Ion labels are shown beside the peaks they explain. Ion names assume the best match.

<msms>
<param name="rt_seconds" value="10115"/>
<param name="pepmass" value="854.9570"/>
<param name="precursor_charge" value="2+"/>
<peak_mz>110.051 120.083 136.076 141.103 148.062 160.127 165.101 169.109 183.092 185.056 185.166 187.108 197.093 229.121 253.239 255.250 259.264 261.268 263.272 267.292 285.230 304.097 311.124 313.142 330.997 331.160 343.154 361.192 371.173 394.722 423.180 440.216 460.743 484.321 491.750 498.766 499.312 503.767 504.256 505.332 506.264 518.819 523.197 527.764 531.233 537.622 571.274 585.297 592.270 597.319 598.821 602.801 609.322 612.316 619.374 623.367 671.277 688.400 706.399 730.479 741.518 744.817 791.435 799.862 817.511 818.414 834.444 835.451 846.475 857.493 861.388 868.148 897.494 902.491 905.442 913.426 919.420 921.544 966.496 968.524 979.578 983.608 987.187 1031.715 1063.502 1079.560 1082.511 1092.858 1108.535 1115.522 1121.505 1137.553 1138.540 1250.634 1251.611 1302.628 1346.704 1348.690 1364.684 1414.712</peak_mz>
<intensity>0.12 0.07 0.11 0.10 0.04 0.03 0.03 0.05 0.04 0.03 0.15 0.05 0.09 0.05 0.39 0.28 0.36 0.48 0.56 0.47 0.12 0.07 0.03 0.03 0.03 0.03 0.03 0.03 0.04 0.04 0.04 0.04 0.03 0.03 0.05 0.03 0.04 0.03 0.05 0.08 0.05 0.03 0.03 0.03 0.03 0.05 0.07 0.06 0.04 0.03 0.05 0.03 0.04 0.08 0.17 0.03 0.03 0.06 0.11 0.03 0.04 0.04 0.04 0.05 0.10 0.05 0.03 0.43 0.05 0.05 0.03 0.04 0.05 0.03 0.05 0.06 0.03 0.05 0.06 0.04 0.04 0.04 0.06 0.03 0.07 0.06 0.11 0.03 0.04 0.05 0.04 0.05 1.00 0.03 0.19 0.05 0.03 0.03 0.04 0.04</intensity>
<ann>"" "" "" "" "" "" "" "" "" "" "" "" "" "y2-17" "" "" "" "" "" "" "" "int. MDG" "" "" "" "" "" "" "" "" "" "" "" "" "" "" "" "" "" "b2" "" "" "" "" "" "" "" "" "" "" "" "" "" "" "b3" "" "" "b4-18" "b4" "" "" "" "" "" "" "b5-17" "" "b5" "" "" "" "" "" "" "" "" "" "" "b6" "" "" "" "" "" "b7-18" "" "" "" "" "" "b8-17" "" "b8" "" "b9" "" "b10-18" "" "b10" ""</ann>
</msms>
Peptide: [+304.2071]-SLNSEMDGILVNL
Probability: 0.98
Modifications: a TMTpro tag on the N-terminus | Calculated monoisotopic mass: 1707.9038 Da | Mass error: -2.5 ppm | Matched intensity: 28% | Taxon: Cricetulus griseus | Order taken from the database: S1-L2, D7-G8, V11-L13

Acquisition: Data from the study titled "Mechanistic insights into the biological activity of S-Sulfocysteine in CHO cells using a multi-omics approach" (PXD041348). Taxon: Cricetulus griseus. Conditions of this sample: run type: fraction series; strain: CHO-K1 GS; material: cells; extract: tryptic peptides, high pH reversed-phase fraction; fraction: fraction 2. The proteins underwent trypsin digestion. Data acquired on timsTOF Pro.